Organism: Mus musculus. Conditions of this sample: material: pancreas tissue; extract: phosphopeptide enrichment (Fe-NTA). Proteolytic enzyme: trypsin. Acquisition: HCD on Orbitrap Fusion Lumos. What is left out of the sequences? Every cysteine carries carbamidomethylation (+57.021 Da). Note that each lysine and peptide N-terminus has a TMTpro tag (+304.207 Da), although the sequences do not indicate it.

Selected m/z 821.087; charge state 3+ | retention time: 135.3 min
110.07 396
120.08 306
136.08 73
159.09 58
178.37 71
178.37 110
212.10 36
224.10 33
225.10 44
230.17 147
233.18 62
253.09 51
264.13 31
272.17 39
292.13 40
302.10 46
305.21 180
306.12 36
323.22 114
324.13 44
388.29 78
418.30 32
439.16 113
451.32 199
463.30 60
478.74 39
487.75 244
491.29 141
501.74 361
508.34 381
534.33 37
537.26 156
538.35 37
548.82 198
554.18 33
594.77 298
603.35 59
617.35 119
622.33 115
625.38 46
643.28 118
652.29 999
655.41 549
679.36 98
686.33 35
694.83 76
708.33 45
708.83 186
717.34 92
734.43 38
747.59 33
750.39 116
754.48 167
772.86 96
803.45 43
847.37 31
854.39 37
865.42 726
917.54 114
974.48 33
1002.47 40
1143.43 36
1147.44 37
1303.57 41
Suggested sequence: WMGADHADDLQYVFGK
Conf.: almost certain
Not ruled out: none close
Modified residues: only the fixed ones | Molecular formula: C100[13C]14H167N23[15N]4O31S | Intensity explained: 76% | Bonds covered: 15 of 15 | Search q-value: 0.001 | From protein: Bile salt-activated lipase (Cel, Q64285) | Protein positions: 450-465 | Protein's organism: Mus musculus | Measured neutral mass: 2460.239 Da
Annotation:
y1 +K 451.32
y2 +G 508.34
y3 +F 655.41
y4 +V 754.48
y5 +Y 917.54
b1 +W 491.29
b2 +M 622.33
b3 +G 679.36
b4 +A 750.39
b5 +D 865.42
b6 +H 1002.47
b6^2+ 501.74
b7^2+ +A 537.26
b8^2+ +D 594.77
b9 +D 1303.57
b9^2+ 652.29
b10^2+ +L 708.83
b11^2+ +Q 772.86
b12^2+ +Y 854.39
b9-H2O^2+ 643.28
a1 463.30
a6 974.48
internal DH-CO 225.10
internal DH 253.09
internal QY-CO 264.13
internal QY 292.13
internal ADD 302.10
internal ADH 324.13
internal DHAD 439.16
imm H 110.07
imm F 120.08
imm Y 136.08
imm W 159.09
whole tag 305.21